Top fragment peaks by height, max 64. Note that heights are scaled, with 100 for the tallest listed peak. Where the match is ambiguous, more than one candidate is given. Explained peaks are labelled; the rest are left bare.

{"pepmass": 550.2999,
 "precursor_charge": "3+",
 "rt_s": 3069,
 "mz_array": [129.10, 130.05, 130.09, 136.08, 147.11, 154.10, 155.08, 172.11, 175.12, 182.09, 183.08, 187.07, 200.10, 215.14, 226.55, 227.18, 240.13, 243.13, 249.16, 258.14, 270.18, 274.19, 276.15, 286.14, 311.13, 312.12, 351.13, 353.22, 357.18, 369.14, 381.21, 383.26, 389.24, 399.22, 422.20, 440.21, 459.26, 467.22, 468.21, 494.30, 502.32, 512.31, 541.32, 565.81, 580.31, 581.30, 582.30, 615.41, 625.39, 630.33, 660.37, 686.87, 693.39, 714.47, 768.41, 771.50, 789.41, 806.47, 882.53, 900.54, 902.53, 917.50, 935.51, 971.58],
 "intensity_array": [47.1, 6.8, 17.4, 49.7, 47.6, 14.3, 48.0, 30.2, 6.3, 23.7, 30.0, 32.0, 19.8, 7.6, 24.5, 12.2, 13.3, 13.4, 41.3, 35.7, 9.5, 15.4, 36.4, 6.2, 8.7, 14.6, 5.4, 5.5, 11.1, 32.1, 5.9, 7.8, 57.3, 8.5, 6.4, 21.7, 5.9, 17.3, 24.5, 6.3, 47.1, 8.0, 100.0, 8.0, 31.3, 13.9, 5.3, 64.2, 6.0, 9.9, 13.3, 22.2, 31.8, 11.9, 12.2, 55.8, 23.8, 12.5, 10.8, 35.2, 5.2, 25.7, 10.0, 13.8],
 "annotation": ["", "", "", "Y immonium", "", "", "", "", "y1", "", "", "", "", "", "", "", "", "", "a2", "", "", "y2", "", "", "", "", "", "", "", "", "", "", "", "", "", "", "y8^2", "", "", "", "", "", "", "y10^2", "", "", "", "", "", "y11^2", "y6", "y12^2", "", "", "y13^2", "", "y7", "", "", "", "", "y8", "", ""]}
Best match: LYLENVKESAVEVR
Match probability: 0.95
Mods: none
Chemical formula: C73H121N19O24
Monoisotopic mass: 1647.8832 Da
Error: -3.2 ppm
Backbone bonds with an ion: 9 of 13
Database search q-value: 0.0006
Neutral mass: 1647.878 Da
Residues whose order the peaks leave open: N5-V6, S9-E12

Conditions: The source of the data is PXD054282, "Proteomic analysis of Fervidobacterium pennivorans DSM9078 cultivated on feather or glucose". Taxonomy: Fervidobacterium pennivorans DSM 9078. Digestion enzyme: trypsin. Instrument of acquisition: Orbitrap Exploris 480.